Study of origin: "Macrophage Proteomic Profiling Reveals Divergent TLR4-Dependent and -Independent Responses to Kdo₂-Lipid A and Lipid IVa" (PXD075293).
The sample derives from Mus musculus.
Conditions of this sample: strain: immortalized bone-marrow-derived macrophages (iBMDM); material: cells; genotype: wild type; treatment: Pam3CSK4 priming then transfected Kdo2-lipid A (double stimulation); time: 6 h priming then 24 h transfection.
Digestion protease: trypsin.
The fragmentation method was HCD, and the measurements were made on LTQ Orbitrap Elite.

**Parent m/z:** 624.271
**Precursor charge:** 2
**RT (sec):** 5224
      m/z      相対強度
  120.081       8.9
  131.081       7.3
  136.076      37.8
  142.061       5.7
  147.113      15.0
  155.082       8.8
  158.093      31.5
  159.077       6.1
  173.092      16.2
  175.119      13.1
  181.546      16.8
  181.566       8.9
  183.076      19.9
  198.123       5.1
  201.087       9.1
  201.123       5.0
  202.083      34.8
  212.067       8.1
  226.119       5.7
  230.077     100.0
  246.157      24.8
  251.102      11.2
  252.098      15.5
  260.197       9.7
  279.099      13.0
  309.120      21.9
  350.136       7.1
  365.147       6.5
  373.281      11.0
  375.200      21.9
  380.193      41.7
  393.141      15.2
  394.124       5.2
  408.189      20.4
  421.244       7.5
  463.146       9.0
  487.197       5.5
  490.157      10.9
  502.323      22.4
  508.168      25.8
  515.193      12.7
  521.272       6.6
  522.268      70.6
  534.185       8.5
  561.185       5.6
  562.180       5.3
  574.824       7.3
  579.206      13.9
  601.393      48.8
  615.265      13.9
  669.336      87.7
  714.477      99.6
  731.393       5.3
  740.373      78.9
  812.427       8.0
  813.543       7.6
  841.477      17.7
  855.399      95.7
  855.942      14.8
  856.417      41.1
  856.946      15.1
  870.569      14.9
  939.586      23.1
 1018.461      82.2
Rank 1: (cam)-GDYDAFFEAR
Probability correct: 55%
Next best: GD(cam)YDAFFEAR (15%)
Same sequence; the site is what is uncertain.
Neutral mass: 1246.527 Da
Fragment assignments (top candidate): [(120.081, "immonium F"), (136.076, "immonium Y"), (158.093, "y1-17"), (173.092, "int EA-28"), (175.119, "y1"), (183.076, "int EA-18"), (201.087, "int EA"), (202.083, "a2"), (212.067, "b2-18"), (230.077, "b2"), (246.157, "y2"), (251.102, "int DY-28"), (279.099, "int DY"), (350.136, "int YDA"), (365.147, "a3"), (375.200, "y3"), (393.141, "b3"), (394.124, "int DYD"), (490.157, "b4-18"), (508.168, "b4"), (522.268, "y4"), (579.206, "b5"), (615.265, "parent-18^2"), (669.336, "y5"), (740.373, "y6"), (855.399, "y7"), (1018.461, "y8")]